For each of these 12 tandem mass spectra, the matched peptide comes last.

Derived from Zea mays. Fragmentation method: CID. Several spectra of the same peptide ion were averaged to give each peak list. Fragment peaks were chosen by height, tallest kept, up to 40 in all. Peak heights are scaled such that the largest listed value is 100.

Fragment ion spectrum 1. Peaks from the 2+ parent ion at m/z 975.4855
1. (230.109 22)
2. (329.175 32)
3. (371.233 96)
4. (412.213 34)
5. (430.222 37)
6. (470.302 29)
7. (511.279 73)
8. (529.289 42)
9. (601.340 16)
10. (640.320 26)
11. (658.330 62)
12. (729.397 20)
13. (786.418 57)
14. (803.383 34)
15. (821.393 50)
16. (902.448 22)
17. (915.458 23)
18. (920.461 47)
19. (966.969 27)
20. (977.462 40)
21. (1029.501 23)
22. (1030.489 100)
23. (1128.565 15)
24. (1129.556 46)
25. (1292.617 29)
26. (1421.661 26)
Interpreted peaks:
230.11 → b2
329.18 → b3
371.23 → y3
412.21 → b4-H2O
430.22 → b4
470.30 → y4
511.28 → b5-H2O
529.29 → b5
601.34 → y5
640.32 → b6-H2O
658.33 → b6
729.40 → y7
786.42 → y8
803.38 → b7-H2O
821.39 → b7
902.45 → b8-H2O
915.46 → y9
920.46 → b8
966.97 → precursor-NH3^2+
1030.49 → y10
1129.56 → y11
1292.62 → y12
1421.66 → y13
Best hit: TQVTVEYVN[+0.9840]EGGAMVPVR [confident, 99%]
Mods: deamidation on N9; Formula: C84H136N22O29S; Theoretical neutral mass: 1948.9564 Da; Cleavages seen: 13 of 17

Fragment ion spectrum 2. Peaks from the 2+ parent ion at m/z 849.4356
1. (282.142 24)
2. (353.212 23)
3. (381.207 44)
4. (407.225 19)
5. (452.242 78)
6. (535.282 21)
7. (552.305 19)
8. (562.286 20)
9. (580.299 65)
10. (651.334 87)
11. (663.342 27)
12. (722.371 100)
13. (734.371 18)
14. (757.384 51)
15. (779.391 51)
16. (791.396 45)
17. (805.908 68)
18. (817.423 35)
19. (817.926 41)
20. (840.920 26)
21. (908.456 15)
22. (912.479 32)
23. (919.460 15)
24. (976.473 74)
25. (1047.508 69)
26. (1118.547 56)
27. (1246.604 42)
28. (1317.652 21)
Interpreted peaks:
282.14 → b3
353.21 → a4
381.21 → b4
407.23 → y3
452.24 → b5
535.28 → y5
552.31 → a7
562.29 → b7-H2O
580.30 → b7
651.33 → b8
663.34 → y7
722.37 → b9
734.37 → y8
757.38 → y19^2+
779.39 → b10
791.40 → y9
805.91 → y20^2+
817.42 → precursor-CH4SO^2+
817.93 → precursor-CH4SO^2+ 13C
912.48 → y12-CH4SO
919.46 → y11
976.47 → y12
1047.51 → y13
1118.55 → y14
1246.60 → y16
Best hit: SPPVAGAAAGAGGAGAGALM[+15.9949]K [confident, 99%]
Mods: oxidation on M20; Formula: C71H120N22O24S; Theoretical neutral mass: 1696.8567 Da; Cleavages seen: 14 of 20

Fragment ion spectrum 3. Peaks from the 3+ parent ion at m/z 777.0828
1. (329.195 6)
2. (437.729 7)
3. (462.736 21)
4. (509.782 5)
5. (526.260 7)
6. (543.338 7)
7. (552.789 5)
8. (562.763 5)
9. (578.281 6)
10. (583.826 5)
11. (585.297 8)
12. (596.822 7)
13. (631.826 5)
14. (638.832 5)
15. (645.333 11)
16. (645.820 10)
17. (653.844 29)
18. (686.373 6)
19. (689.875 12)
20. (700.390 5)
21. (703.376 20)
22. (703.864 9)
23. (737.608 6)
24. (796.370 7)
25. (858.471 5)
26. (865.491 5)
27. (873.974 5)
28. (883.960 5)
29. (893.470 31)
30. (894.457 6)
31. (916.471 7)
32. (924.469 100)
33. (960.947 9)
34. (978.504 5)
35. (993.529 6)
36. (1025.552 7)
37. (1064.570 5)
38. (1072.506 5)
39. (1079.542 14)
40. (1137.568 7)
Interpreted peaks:
462.74 → y8^2+
585.30 → y5
596.82 → b11^2+
645.33 → b12-NH3^2+
653.84 → b12^2+
703.38 → b13^2+
893.47 → b9
924.47 → y8
1064.57 → y19^2+
1079.54 → b10
1137.57 → y10
Best hit: SNLLAAHSVWLNVPEIGFFSK [fairly confident, 90%]
Mods: none; Formula: C110H165N27O29; Theoretical neutral mass: 2328.2267 Da; Cleavages seen: 7 of 20

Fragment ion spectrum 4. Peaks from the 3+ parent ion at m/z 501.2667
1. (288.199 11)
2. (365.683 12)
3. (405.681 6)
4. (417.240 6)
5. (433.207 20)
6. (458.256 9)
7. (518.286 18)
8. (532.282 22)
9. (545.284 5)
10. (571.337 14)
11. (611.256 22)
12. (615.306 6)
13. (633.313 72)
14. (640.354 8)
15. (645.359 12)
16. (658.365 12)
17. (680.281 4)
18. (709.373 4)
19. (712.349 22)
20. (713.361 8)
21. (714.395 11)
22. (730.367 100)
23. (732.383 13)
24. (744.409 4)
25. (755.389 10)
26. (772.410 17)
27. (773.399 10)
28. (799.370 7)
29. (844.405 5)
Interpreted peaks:
288.20 → y2
365.68 → y6^2+
417.24 → y3
458.26 → b4
518.29 → y4
571.34 → b5
615.31 → y5-H2O
633.31 → y5
640.35 → b6-H2O
658.37 → b6
712.35 → y6-H2O
713.36 → y6-H2O 13C
730.37 → y6
744.41 → a7
755.39 → b7-NH3
772.41 → b7
844.41 → y7
Best hit: TKVELSNPDTELR [confident, 99%]
Mods: none; Formula: C63H108N18O24; Theoretical neutral mass: 1500.7784 Da; Cleavages seen: 8 of 12

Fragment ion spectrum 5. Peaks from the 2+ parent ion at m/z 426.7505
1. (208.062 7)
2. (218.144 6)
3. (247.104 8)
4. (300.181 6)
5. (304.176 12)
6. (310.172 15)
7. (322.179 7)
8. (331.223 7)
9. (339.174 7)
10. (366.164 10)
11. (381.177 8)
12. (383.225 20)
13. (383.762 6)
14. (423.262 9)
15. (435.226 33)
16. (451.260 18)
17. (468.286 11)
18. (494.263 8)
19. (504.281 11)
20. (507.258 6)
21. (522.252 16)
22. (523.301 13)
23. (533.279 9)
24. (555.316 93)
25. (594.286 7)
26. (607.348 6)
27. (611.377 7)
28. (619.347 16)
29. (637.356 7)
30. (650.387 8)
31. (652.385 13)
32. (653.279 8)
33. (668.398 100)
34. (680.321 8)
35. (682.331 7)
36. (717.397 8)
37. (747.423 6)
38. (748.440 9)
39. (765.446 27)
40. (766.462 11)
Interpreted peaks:
218.14 → y2
322.18 → int(HIA)
331.22 → y3
383.23 → y7^2+
435.23 → int(PISH)
451.26 → y4-NH3
468.29 → y4
494.26 → a5
522.25 → b5
555.32 → y5
619.35 → int(PISHIA)
650.39 → y6-H2O
668.40 → y6
747.42 → y7-H2O
748.44 → y7-NH3
765.45 → y7
766.46 → y7 13C
Best hit: SPISHIAK [confident, 99%]
Mods: none; Formula: C38H65N11O11; Theoretical neutral mass: 851.4865 Da; Cleavages seen: 6 of 7

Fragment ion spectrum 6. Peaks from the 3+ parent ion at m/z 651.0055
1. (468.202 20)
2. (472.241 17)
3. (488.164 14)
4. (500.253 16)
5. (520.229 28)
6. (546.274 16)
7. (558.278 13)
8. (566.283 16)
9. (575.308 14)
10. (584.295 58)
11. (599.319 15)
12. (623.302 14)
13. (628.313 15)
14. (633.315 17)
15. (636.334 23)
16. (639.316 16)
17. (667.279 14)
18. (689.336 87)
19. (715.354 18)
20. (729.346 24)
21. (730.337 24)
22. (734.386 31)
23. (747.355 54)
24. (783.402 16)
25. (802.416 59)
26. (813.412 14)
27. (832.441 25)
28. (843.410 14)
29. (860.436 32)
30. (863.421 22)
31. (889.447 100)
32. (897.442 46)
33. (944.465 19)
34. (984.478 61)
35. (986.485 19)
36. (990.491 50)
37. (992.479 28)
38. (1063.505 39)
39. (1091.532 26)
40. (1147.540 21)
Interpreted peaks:
468.20 → b4-NH3
520.23 → int(QEVY)
546.27 → y10^2+
566.28 → b5-H2O
584.30 → b5
689.34 → y6
729.35 → b6-H2O
747.36 → b6
802.42 → y7
832.44 → a7
843.41 → b7-NH3
860.44 → b7
889.45 → y8
944.47 → b8-NH3
990.49 → y9
1091.53 → y10
Best hit: QVQEVYLTTSLDQEGIK [fairly confident, 90%]
Mods: none; Formula: C85H139N21O31; Theoretical neutral mass: 1949.9946 Da; Cleavages seen: 7 of 16

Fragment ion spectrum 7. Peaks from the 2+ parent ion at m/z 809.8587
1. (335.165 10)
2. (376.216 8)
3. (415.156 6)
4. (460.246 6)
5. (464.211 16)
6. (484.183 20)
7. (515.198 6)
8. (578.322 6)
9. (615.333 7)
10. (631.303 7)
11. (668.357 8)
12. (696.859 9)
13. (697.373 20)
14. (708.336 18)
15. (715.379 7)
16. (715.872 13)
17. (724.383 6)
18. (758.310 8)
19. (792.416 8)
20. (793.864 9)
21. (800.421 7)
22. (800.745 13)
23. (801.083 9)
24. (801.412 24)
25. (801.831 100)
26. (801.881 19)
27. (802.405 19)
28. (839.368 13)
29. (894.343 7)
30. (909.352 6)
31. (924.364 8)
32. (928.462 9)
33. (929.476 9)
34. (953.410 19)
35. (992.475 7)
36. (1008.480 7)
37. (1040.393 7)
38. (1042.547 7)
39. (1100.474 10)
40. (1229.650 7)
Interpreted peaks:
415.16 → b4-NH3
708.34 → y6
839.37 → y7
894.34 → b8-NH3
953.41 → y8
1100.47 → y9
Best hit: QMATSFNMSNFANR [fairly confident, 90%]
Mods: none; Formula: C67H103N21O22S2; Theoretical neutral mass: 1617.7028 Da; Cleavages seen: 4 of 13

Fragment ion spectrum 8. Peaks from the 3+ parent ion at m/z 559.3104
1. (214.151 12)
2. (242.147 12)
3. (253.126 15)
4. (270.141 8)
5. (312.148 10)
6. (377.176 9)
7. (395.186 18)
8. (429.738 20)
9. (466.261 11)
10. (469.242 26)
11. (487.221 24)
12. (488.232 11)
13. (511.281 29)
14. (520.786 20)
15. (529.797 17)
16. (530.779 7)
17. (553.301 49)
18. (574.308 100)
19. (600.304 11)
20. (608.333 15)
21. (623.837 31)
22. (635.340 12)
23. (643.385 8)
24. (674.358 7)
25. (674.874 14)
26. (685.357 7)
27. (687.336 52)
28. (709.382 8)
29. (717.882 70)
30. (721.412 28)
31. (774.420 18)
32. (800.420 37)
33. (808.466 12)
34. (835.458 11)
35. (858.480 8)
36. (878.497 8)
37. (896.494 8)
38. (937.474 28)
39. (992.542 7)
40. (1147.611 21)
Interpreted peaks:
214.15 → a2
242.15 → b2
253.13 → y2
312.15 → b3-NH3
429.74 → b8-H2O^2+
469.24 → y8^2+
487.22 → y4
488.23 → y4 13C
511.28 → b5-H2O
529.80 → b10-H2O^2+
553.30 → precursor-H2O^3+
574.31 → y10^2+
600.30 → y5
608.33 → b6-H2O
623.84 → y11^2+
674.36 → y12^2+
687.34 → y6
717.88 → y13^2+
721.41 → b7-H2O
774.42 → y14^2+
800.42 → y7
858.48 → b8-H2O
937.47 → y8
1147.61 → y10
Best hit: QISTVPIHLSIFSPH [confident, 99%]
Mods: none; Formula: C78H122N20O21; Theoretical neutral mass: 1674.9093 Da; Cleavages seen: 11 of 14

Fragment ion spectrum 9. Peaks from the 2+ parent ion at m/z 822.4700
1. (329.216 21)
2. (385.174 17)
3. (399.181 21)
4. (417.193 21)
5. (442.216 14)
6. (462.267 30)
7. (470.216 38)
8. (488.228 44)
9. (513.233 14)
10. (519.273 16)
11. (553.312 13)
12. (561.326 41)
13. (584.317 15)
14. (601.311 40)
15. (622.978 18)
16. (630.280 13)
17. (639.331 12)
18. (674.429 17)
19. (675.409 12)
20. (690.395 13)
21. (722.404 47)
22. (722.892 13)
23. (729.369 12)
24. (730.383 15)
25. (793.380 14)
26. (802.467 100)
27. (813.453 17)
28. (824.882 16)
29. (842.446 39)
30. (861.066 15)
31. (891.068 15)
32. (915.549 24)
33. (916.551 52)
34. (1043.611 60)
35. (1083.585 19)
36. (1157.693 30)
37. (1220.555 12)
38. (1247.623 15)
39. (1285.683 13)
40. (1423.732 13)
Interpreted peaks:
399.18 → b4-H2O
417.19 → b4
462.27 → y4
470.22 → b5-H2O
488.23 → b5
561.33 → y5
601.31 → b6
722.40 → y13^2+
729.37 → b7
802.47 → y7
813.45 → precursor-H2O^2+
842.45 → b8
915.55 → y8
1043.61 → y9
1083.59 → b10
Best hit: SLTDAIQLQIVSSLR [confident, 99%]
Mods: none; Formula: C71H126N20O24; Theoretical neutral mass: 1642.9254 Da; Cleavages seen: 8 of 14

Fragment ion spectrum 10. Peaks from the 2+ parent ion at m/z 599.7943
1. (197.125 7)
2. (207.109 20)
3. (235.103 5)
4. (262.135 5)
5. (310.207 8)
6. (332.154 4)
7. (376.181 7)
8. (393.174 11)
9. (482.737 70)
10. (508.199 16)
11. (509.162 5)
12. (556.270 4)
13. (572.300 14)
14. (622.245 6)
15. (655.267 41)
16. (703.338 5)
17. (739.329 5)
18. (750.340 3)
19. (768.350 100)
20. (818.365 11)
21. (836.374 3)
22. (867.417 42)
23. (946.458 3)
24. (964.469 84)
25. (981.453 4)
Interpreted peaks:
197.13 → int(PV)
207.11 → a2
235.10 → b2
262.14 → y2
310.21 → int(PVL)
332.15 → b3
376.18 → int(LFD)
393.17 → y3
482.74 → y8^2+
508.20 → y4
509.16 → int(FDMD)
556.27 → y9^2+
572.30 → int(PVLFD)
655.27 → y5
703.34 → int(PVLFDM)
750.34 → y6-H2O
768.35 → y6
867.42 → y7
946.46 → y8-H2O
964.47 → y8
Best hit: SFPVLFDMDK [confident, 99%]
Mods: none; Formula: C56H83N11O16S; Theoretical neutral mass: 1197.5740 Da; Cleavages seen: 8 of 9

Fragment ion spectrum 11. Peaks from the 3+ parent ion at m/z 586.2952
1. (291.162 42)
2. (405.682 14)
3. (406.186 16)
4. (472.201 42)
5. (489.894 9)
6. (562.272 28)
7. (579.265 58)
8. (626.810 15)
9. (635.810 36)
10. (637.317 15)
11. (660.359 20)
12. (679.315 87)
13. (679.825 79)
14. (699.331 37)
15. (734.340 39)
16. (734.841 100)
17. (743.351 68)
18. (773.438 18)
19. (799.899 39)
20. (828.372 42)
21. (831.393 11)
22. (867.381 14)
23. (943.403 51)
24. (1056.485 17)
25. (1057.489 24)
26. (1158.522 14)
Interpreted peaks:
291.16 → y3
405.68 → y8-H2O^2+
406.19 → y4
472.20 → y9^2+
562.27 → y6
579.27 → y11^2+
626.81 → b12^2+
635.81 → y12^2+
679.32 → y13^2+
679.83 → y13^2+ 13C
699.33 → y7
734.34 → y14-H2O^2+
734.84 → y14-NH3^2+
743.35 → y14^2+
799.90 → y15^2+
828.37 → y8
943.40 → y9
1056.49 → y10
Best hit: SALQSLTIDEHGVDGSK [confident, 99%]
Mods: none; Formula: C73H121N21O29; Theoretical neutral mass: 1755.8639 Da; Cleavages seen: 13 of 16

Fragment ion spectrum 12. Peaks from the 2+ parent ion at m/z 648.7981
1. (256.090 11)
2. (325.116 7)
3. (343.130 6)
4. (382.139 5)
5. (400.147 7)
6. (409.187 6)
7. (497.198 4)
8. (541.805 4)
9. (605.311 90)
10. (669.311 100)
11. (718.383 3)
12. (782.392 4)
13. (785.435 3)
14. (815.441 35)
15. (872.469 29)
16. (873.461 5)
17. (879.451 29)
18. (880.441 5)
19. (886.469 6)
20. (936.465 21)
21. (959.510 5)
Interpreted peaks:
256.09 → b3-H2O
343.13 → b4-H2O
400.15 → b5-H2O
409.19 → y3
497.20 → b6-H2O
605.31 → y5-CH4SO
669.31 → y5
718.38 → y6-CH4SO
782.39 → y6
815.44 → y7-CH4SO
872.47 → y8-CH4SO
873.46 → y8-CH4SO 13C
879.45 → y7
880.44 → y7 13C
936.47 → y8
959.51 → y9-CH4SO
Best hit: [+42.0106]-SGSSGPLPYSM[+15.9949]R [fairly confident, 90%]
Mods: acetylation on the N-terminus and oxidation on M11; Formula: C54H85N15O20S; Theoretical neutral mass: 1295.5816 Da; Cleavages seen: 5 of 11